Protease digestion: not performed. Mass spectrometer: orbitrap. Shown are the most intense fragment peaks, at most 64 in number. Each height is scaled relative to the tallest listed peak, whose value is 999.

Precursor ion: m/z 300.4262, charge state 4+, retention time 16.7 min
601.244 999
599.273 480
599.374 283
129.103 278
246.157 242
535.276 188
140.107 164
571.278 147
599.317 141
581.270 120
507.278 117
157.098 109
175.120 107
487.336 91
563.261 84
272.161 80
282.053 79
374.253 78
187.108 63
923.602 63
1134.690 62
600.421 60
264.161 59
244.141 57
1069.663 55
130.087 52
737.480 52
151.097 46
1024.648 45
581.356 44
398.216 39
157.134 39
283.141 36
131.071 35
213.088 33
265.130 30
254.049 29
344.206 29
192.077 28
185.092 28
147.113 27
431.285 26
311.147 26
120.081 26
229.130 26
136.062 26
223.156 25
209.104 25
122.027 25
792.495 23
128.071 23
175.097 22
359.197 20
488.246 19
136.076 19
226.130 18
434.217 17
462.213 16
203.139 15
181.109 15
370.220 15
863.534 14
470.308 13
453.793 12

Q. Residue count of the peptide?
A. 10 amino acid residues.

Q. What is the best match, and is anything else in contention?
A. RSM[+15.9949]AHILKAR
P(correct): 99%
Lower-ranked matches: -

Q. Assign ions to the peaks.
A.
175.120  y1
246.157  y2
374.253  y3
487.336  y4
600.421  y5
737.480  y6
244.141  b2
462.213  b4
599.273  b5
229.130  y2-NH3
470.308  y4-NH3
226.130  b2-H2O
398.216  b4-CH4SO
535.276  b5-CH4SO
434.217  a4
571.278  a5

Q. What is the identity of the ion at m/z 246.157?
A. m/z 246.157 is labelled y2, which refers to the last 2 residues (AR), charge 1+.

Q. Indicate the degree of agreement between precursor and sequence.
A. Calc. m/z 300.4264, error -0.6 ppm.